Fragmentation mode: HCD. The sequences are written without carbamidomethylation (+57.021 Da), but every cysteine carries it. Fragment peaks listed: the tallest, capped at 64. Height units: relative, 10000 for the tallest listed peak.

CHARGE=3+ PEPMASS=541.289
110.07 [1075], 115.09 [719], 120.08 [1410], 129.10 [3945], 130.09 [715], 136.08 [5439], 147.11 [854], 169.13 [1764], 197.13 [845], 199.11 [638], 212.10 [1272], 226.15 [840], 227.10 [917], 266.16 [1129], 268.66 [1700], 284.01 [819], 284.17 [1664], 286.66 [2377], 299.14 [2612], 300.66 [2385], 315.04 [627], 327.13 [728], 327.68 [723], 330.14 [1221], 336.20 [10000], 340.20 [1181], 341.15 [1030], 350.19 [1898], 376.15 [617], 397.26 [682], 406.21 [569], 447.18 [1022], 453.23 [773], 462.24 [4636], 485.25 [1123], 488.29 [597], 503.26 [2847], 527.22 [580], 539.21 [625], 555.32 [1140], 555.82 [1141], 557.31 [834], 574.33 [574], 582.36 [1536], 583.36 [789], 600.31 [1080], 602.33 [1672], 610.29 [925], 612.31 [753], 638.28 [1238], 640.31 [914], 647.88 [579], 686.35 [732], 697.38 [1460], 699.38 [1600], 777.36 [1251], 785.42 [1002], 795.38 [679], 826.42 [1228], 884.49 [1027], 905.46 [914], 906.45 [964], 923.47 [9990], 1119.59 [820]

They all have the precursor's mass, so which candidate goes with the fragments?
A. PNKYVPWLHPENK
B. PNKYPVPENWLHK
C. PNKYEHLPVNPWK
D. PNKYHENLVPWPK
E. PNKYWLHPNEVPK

PNKYPVPENWLHK (B). Looking at matched b and y ions, we get 10 for A, 15 for B, 5 for C, 6 for D and 6 for E.

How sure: confident, 99%
Peak identities: 110.07 = imm H, 129.10 = y(1)-H2O, 130.09 = y(1)-NH3, 136.08 = imm Y, 147.11 = y(1), 169.13 = int(PV-CO), 197.13 = int(PV), 199.11 = int(PE-CO), 212.10 = b(2), 227.10 = int(PE), 266.16 = y(2)-H2O, 284.17 = y(2), 300.66 = b(5)²⁺, 340.20 = b(3), 341.15 = int(PEN), 350.19 = b(6)²⁺, 397.26 = y(3), 406.21 = int(NKY), 453.23 = y(7)-H2O²⁺, 462.24 = y(7)²⁺, 485.25 = b(4)-H2O, 503.26 = b(4), 527.22 = int(PENW), 600.31 = b(5), 640.31 = int(PENWL), 697.38 = y(5), 699.38 = b(6), 777.36 = int(PENWLH), 826.42 = y(6), 905.46 = y(7)-H2O, 906.45 = y(7)-NH3, 923.47 = y(7), 1119.59 = y(9)